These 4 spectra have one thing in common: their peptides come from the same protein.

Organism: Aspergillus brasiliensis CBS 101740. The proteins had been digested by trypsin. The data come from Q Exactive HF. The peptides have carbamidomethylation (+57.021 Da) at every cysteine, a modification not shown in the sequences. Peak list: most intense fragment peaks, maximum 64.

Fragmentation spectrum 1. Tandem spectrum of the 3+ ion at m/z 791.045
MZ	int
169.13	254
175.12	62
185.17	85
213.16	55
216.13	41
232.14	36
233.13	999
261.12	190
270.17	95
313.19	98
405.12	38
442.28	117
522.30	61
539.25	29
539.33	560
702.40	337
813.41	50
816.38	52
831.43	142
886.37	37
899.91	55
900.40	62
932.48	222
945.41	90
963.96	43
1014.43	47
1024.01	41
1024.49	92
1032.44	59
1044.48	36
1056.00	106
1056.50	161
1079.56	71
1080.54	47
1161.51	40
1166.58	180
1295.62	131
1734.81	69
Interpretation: M[Oxidation]IPSKPM[Oxidation]CVESFTEYPPLGR
Certainty: almost certain, 99%
Marked peaks: 175.12 = y1 | 216.13 = int. SK | 232.14 = y2 | 233.13 = a2 | 261.12 = b2 | 270.17 = y5^2 | 313.19 = int. PSK | 442.28 = y4 | 522.30 = y5-NH3 | 539.33 = y5 | 702.40 = y6 | 813.41 = y7-H2O | 831.43 = y7 | 899.91 = y15^2 | 932.48 = y8 | 963.96 = y16^2 | 1024.01 = y18-CH4SO^2 | 1056.00 = y18^2 | 1056.50 = y18^2 iso1 | 1079.56 = y9 | 1166.58 = y10 | 1295.62 = y11 | 1734.81 = y15-CH4SO

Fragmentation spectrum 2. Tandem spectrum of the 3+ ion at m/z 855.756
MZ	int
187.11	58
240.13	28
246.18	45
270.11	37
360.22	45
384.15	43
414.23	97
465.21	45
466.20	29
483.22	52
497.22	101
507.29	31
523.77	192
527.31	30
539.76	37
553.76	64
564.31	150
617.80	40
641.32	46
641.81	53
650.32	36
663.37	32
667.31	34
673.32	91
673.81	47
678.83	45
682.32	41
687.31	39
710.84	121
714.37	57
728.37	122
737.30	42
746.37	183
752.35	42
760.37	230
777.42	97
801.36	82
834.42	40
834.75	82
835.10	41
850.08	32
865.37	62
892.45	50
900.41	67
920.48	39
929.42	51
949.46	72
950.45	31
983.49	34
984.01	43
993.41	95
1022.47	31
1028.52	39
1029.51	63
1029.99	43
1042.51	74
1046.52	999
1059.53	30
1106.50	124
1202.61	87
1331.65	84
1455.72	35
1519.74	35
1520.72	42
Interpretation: SVEM[Oxidation]HHQQLKEGVPGDNVGFNVK
Certainty: almost certain, 99%
Marked peaks: 187.11 = b2 | 246.18 = y2 | 270.11 = int. PGD | 360.22 = y3 | 384.15 = int. PGDN | 414.23 = int. KEGV | 483.22 = int. PGDNV | 497.22 = b8^2 | 507.29 = y4 | 523.77 = y10^2 | 553.76 = b9^2 | 564.31 = y5 | 617.80 = b10^2 | 663.37 = y6 | 673.32 = b11-H2O^2 | 673.81 = b11-NH3^2 | 682.32 = b11^2 | 710.84 = b12^2 | 737.30 = b6 | 760.37 = b13^2 | 777.42 = y7 | 801.36 = b7-CH4SO | 834.42 = precursor-CH4SO^3 | 834.75 = precursor-CH4SO^3 iso1 | 850.08 = precursor-NH3^3 | 865.37 = b7 | 892.45 = y8 | 929.42 = b8-CH4SO | 949.46 = y9 | 983.49 = y18^2 | 993.41 = b8 | 1028.52 = y10-H2O | 1029.51 = y10-NH3 | 1029.99 = b19^2 | 1042.51 = b9-CH4SO | 1046.52 = y10 | 1106.50 = b9 | 1202.61 = y12 | 1331.65 = y13 | 1519.74 = b13

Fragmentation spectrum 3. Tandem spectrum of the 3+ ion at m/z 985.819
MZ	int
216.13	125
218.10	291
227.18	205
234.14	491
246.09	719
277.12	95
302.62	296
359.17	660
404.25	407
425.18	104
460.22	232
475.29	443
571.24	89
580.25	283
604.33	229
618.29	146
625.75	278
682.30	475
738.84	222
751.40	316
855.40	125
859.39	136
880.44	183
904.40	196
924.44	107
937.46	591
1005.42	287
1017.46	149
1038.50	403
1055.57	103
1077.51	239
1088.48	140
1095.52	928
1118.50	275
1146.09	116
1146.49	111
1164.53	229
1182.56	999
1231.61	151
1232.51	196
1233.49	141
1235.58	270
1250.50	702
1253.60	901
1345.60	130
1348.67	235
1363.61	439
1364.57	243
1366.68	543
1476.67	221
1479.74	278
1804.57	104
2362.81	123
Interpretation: NMITGTSQADCAILIIASGTGEFEAGISK
Certainty: almost certain, 99%
Marked peaks: 216.13 = y2-H2O | 218.10 = a2 | 227.18 = int. IL | 234.14 = y2 | 246.09 = b2 | 277.12 = int. EF | 359.17 = b3 | 404.25 = y4 | 460.22 = b4 | 475.29 = y5 | 604.33 = y6 | 618.29 = b6 | 751.40 = y7 | 880.44 = y8 | 904.40 = b9 | 937.46 = y9 | 1038.50 = y10 | 1077.51 = y11-H2O | 1095.52 = y11 | 1164.53 = y12-H2O | 1182.56 = y12 | 1232.51 = b12-H2O | 1233.49 = b12-NH3 | 1235.58 = y13-H2O | 1250.50 = b12 | 1253.60 = y13 | 1345.60 = b13-H2O | 1348.67 = y14-H2O | 1363.61 = b13 | 1366.68 = y14 | 1476.67 = b14 | 1479.74 = y15

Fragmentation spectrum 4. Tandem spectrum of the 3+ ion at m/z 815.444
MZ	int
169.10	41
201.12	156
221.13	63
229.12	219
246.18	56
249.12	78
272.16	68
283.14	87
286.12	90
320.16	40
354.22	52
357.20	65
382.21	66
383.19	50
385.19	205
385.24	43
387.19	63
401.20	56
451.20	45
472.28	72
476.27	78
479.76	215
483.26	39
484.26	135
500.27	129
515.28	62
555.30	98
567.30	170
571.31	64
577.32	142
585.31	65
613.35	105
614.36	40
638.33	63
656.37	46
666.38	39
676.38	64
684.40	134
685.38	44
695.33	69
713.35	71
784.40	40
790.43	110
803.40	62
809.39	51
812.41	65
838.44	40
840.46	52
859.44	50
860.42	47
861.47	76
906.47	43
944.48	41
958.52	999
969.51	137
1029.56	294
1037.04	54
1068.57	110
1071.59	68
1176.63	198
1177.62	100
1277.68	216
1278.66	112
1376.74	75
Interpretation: VETGIIAPGMVVTFAPANVTTEVK
Certainty: almost certain, 99%
Marked peaks: 169.10 = int. AP | 201.12 = a2 | 221.13 = int. TF-CO | 229.12 = b2 | 246.18 = y2 | 249.12 = int. TF | 272.16 = int. TGI | 283.14 = int. PAN | 286.12 = int. PGM | 320.16 = int. TFA | 382.21 = int. PANV | 385.19 = int. PGMV | 385.24 = int. TGII | 387.19 = b4 | 401.20 = int. ETGI | 472.28 = a5 | 476.27 = y4 | 479.76 = y9^2 | 483.26 = int. PANVT | 484.26 = int. PGMVV | 500.27 = b5 | 515.28 = y10^2 | 577.32 = y5 | 613.35 = b6 | 666.38 = b7-H2O | 676.38 = y6 | 684.40 = b7 | 790.43 = y7 | 861.47 = y8 | 958.52 = y9 | 969.51 = b10 | 1029.56 = y10 | 1068.57 = b11 | 1176.63 = y11 | 1277.68 = y12 | 1376.74 = y13

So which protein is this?
Elongation factor 1-alpha (ASPBRDRAFT_180763, A0A1L9UG37).

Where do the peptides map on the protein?
NMITGTSQADCAILIIASGTGEFEAGISK (102-130), VETGIIAPGMVVTFAPANVTTEVK (266-289), SVEMHHQQLKEGVPGDNVGFNVK (290-312), MIPSKPMCVESFTEYPPLGR (403-422).

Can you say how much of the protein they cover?
21%, that is 96 of 460 residues.